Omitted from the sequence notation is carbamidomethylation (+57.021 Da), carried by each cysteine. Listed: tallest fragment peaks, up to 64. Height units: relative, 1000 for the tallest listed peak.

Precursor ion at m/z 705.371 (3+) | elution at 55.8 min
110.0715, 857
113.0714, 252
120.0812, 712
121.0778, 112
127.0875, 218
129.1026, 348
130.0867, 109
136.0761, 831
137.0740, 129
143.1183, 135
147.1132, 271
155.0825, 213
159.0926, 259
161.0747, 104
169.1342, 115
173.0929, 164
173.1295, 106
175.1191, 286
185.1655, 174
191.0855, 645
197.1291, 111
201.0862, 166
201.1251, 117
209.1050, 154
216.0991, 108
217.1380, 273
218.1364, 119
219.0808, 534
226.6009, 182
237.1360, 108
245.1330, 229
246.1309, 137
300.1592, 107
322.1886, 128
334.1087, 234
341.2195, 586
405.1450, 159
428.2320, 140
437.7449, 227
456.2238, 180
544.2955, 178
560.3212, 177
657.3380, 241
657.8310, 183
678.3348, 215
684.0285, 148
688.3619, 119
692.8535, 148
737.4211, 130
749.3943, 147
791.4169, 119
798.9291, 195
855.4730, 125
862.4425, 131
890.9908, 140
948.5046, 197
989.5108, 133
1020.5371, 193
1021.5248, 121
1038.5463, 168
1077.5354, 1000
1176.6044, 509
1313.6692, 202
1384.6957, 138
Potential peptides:
  M(ox)ADALVIAHVGGTALWESTR (prob. 0.90)
Formula: C92H148N26O29S; Backbone bonds with an ion: 11 of 19; Observed mass: 2113.091 Da
Peak annotations: 175.12 [y1], 862.44 [y7], 1077.54 [y10], 1176.60 [y11], 1313.67 [y12], 657.34 [y12++], 1384.70 [y13], 692.85 [y13++], 749.39 [y14++], 798.93 [y15++], 855.47 [y16++], 890.99 [y17++], 948.50 [y18++], 219.08 [b2], 334.11 [b3], 405.15 [b4], 155.08 [b2-CH4SO], 737.42 [b8-CH4SO], 191.09 [a2], 684.03 [precursor-CH4SO+++], 173.09 [int(TA)], 209.11 [int(AH)], 216.10 [int(GGT)], 237.14 [int(HV)], 322.19 [int(IAH)], 110.07 [Imm-H], 159.09 [Imm-W]

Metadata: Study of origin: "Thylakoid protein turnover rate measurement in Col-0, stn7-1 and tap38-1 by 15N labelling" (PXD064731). Organism: Arabidopsis thaliana. Peptides were generated by digestion with trypsin. Instrument: Orbitrap Exploris 240; fragmentation: HCD.